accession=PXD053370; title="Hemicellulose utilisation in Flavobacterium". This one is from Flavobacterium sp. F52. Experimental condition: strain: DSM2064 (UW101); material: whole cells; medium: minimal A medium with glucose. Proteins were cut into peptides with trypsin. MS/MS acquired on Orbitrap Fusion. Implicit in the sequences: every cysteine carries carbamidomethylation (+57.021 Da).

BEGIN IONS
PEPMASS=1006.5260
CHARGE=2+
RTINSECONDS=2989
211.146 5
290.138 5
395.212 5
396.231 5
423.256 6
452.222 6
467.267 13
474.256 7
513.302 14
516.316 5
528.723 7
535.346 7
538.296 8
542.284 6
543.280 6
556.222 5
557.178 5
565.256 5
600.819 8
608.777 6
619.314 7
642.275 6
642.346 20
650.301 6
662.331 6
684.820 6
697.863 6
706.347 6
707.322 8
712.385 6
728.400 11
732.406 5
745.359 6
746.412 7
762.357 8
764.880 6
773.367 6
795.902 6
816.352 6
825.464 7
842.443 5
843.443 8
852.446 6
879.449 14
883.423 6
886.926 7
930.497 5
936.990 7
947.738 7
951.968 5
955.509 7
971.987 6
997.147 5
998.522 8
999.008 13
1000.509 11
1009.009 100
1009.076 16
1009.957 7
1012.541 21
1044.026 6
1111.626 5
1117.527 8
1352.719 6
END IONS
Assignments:
1012.54,y9
642.35,b6
513.30,b5
728.40,y6
1000.51,b9
843.44,b16-NH3²⁺
955.51,y8
423.26,y3
883.42,b8-H2O
842.44,y7
1111.63,y10
Proposed sequence: AALKEEMQVGLNAYALYK
Confidence in the match: 45%
Other possibilities: AALKEEMQVGINAYALYK, 45%